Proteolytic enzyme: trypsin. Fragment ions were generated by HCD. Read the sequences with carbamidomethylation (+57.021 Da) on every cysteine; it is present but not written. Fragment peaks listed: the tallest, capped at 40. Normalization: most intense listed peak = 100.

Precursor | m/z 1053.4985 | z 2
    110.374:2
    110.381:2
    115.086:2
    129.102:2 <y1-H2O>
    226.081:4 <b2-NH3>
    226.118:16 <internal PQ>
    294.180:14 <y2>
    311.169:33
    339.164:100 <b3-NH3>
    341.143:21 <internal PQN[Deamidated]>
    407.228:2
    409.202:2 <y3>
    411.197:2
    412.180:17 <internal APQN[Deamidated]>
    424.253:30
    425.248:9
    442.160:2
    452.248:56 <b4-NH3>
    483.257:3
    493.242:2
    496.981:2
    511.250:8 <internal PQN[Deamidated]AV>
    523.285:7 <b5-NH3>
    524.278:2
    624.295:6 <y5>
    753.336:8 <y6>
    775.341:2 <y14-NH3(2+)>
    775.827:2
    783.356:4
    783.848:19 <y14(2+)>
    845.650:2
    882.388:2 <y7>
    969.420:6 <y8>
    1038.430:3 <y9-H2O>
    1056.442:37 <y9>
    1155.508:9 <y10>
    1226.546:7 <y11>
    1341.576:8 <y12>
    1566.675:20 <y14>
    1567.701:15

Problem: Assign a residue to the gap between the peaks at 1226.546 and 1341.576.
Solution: Peak-to-peak difference 115.030; matches asparagine (N) with deamidation, residue mass 115.027.

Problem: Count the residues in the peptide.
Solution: 19 residues.

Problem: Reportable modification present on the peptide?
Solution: Yes, this peptide has deamidation on N8.

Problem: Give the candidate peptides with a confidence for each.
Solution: QNLLAPQN[Deamidated]AVSSEETNDFK
Est. probability: 0.98

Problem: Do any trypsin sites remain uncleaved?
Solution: No.

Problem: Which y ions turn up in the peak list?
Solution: y2, y3, y5, y6, y7, y8, y9, y10, y11, y12 and y14.

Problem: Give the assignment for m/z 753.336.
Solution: That peak, m/z 753.336, is y6: the last 6 residues (ETNDFK), charge 1+.